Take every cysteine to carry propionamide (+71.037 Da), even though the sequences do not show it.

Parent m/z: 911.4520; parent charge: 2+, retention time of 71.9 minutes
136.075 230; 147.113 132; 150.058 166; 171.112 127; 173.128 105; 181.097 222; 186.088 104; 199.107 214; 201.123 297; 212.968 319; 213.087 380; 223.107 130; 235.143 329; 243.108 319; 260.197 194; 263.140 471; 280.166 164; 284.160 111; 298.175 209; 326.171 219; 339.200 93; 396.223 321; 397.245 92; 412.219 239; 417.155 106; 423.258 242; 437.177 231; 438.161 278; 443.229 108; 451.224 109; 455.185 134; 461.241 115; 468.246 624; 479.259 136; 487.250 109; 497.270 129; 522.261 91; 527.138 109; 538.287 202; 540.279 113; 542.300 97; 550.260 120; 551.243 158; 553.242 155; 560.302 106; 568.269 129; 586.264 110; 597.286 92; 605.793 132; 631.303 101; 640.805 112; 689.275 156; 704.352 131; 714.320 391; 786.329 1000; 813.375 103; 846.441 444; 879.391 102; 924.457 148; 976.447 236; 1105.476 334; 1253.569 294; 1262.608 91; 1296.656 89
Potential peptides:
1) VYPTVNCQPLGQTSLM (80%)
2) other (20%)
Fragment annotation:
263.140 b2
846.441 y8
235.143 a2
976.447 b8
136.075 imm Y
150.058 y1
461.241 b4
451.224 y4
443.229 b4-H2O
560.302 b5
542.300 b5-H2O
1262.608 y11

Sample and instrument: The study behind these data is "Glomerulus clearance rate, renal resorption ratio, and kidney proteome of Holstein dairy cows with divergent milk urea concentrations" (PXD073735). This sample is of Bos taurus origin. Recorded for this sample: strain: German Holstein; material: kidney cortex and medulla; medium: total mixed ration, 15% crude protein. enzyme=trypsin. Instrument | Q Exactive HF.